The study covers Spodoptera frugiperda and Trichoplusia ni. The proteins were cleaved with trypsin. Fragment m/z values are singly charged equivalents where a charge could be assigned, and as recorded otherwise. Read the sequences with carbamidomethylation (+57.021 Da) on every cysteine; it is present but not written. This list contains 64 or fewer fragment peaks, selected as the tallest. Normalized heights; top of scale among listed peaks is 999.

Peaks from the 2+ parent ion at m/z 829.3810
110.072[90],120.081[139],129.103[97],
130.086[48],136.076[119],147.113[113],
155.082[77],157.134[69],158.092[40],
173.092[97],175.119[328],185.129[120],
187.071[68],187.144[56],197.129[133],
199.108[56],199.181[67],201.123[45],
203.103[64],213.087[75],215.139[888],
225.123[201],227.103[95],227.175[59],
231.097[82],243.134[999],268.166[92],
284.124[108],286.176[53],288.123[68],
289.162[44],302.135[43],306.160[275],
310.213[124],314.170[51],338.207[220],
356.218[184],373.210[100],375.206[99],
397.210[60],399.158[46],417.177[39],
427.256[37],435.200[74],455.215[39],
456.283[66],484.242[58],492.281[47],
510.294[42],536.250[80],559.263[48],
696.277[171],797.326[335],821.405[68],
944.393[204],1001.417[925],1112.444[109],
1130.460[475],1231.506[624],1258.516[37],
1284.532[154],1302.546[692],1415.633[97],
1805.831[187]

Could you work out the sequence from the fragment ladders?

Precursor neutral mass is 1656.747 Da (m/z 829.3810, charge state 2+).

y series, C-terminal end first, starting from the mass of water plus a proton (19.018):
y1 175.119: +156.101 = R
y2 306.160: +131.041 = M
y3 435.200: +129.040 = E
y4 536.250: +101.050 = T
y5 696.277: +160.027 = C(+57.02)
y6 797.326: +101.049 = T
y7 944.393: +147.067 = F
y8 1001.417: +57.024 = G
y9 1130.460: +129.043 = E
y10 1231.506: +101.046 = T
y11 1302.546: +71.040 = A
y12 1415.633: +113.087 = L/I
Remaining mass between the last y ion and MH+: 242.12 = perhaps E + L/I, or K + N (order unknown)

We read the b series from the N-terminus, starting from a proton (1.007):
b2 243.134: +242.127 = perhaps E + L/I, or K + N (order unknown)
b3 356.218: +113.084 = L/I
b4 427.256: +71.038 = A

Putting the steps together: (242.127 Da)LATEGFTCTEMR. This is not a full sequence. L is written for L/I.

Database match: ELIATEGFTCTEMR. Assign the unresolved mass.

EL accounts for the 242.127 gap (calc. 242.127).
The peptide's calculated mass is 1656.749 Da.

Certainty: very strong
Peak identities:
mz,ion
120.08,immonium F
155.08,internal AT-H2O
157.13,internal IA-CO
158.09,y1-NH3
173.09,internal AT
175.12,y1
185.13,internal IA
187.07,internal EG
199.18,internal LI-CO
203.10,internal TE-CO
213.09,internal TE-H2O
215.14,a2
225.12,b2-H2O
227.18,internal LI
231.10,internal TE
243.13,b2
268.17,internal IAT-H2O
284.12,internal ATE-H2O
286.18,internal IAT
302.14,internal ATE
306.16,y2
338.21,b3-H2O
356.22,b3
427.26,b4
435.20,y3
510.29,b5-H2O
536.25,y4
696.28,y5
797.33,y6
944.39,y7
1001.42,y8
1112.44,y9-H2O
1130.46,y9
1231.51,y10
1284.53,y11-H2O
1302.55,y11
1415.63,y12